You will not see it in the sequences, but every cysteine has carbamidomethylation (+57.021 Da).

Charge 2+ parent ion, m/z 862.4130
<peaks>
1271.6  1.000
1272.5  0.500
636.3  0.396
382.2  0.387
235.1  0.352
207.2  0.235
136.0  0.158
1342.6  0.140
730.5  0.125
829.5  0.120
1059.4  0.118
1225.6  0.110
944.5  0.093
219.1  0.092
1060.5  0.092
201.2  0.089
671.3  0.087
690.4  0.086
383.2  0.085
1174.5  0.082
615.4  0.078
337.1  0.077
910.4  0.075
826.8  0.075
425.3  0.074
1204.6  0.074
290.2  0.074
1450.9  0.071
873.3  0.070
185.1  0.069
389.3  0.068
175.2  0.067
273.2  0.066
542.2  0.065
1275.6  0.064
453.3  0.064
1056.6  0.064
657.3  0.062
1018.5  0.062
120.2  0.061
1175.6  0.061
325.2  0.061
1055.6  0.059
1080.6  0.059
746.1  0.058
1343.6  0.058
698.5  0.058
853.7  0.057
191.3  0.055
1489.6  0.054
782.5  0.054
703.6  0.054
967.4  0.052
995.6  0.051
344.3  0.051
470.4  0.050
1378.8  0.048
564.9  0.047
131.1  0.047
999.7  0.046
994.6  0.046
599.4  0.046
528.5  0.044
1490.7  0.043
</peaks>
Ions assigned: 175.2 y1, 207.2 a2, 235.1 b2, 382.2 b3, 383.2 b3 M+1, 389.3 y3, 425.3 a4, 453.3 b4, 615.4 y5, 636.3 y11(2+), 730.5 y6, 829.5 y7, 944.5 y8, 1059.4 y9, 1060.5 y9 M+1, 1174.5 y10, 1175.6 y10 M+1, 1204.6 b11-18, 1271.6 y11, 1272.5 y11 M+1, 1342.6 y12, 1343.6 y12 M+1, 1489.6 y13, 1490.7 y13 M+1
First choice: YAFAPDDDVDILS[+27.9949]VR - 0.85
Modified residues: formylation on S13; Elemental formula: C77H114N18O27; Error: +0.8 ppm; Intensity explained: 62%; Cleavages seen: 11 of 14; Species: Danio rerio; Measured neutral mass: 1722.811 Da; Residues the ladder does not order: Y1-A2, S13-V14

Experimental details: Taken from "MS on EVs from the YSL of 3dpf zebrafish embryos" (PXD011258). The sample was taken from Danio rerio. Embryos dissociated with collagenase I; exosomes isolated from supernatant by ultracentrifugation; GFP-trap enrichment; nanoLC C18 100 min gradient on Orbitrap Fusion, HCD with ion trap MS2. The sample: material: extracellular vesicles. Proteolysis: trypsin. Precursors were fragmented using HCD; instrument: LTQ Orbitrap. Fragment m/z values are accurate only to about 0.5.